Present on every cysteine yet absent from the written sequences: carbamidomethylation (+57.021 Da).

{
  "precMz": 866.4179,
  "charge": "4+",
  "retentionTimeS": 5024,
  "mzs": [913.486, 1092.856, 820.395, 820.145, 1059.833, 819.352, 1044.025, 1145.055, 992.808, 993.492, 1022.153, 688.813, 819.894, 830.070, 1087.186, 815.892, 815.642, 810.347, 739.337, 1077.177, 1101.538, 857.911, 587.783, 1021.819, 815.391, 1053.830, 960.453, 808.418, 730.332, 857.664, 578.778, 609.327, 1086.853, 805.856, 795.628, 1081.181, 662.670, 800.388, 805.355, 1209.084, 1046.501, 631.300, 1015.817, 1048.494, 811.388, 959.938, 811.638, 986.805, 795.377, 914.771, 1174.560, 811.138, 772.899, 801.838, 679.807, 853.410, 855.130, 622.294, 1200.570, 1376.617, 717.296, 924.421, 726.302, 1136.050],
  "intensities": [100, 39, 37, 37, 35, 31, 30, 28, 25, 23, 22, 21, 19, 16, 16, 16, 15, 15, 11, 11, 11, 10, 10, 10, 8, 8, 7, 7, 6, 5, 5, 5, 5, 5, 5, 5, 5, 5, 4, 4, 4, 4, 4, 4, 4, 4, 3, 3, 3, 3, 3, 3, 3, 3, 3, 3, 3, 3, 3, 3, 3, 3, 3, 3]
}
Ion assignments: 578.778 (b(11)-H2O²⁺) | 587.783 (b(11)²⁺) | 609.327 (y(16)³⁺) | 622.294 (b(12)-H2O²⁺) | 631.300 (b(12)²⁺) | 662.670 (y(17)³⁺) | 679.807 (b(13)-H2O²⁺) | 688.813 (b(13)²⁺) | 730.332 (b(14)-H2O²⁺) | 739.337 (b(14)²⁺) | 772.899 (y(13)²⁺) | 808.418 (y(14)²⁺) | 810.347 (b(15)-H2O²⁺) | 819.352 (b(15)²⁺) | 819.894 (y(29)⁴⁺) | 820.145 (y(29)⁴⁺+i) | 820.395 (y(29)⁴⁺+2i) | 913.486 (y(16)²⁺) | 914.771 (y(24)³⁺) | 924.421 (b(17)²⁺) | 959.938 (b(18)²⁺) | 960.453 (y(25)³⁺) | 992.808 (y(26)³⁺) | 1021.819 (y(27)³⁺) | 1022.153 (y(27)³⁺+i) | 1044.025 (y(18)²⁺) | 1046.501 (b(10)) | 1059.833 (y(28)³⁺) | 1077.177 (b(29)³⁺) | 1092.856 (y(29)³⁺) | 1101.538 (y(19)²⁺) | 1136.050 (y(20)-H2O²⁺) | 1145.055 (y(20)²⁺) | 1174.560 (b(11)) | 1209.084 (y(21)²⁺) | 1376.617 (b(13))
Best hit: SVVNSPHHSTQSDTCPLAQEEILEINRADSK
Estimated confidence: 0.99
Next best: none
Calculated mass: 3461.6481 Da; Precursor mass error: -1.6 ppm; Bonds covered: 15 of 30; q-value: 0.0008; Taxon: Mus musculus; Precursor neutral mass: 3461.642 Da; Stretches of unproven order: S1-V2, H8-T10, P16-L17, Q19-D29, S30-K31

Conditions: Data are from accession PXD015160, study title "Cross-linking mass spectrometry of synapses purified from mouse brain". Sample species: Mus musculus. Sample details: material: hippocampal synaptosomes; treatment: DSSO cross-linking. For digestion, trypsin was used. Data were collected with CID fragmentation on LTQ Orbitrap.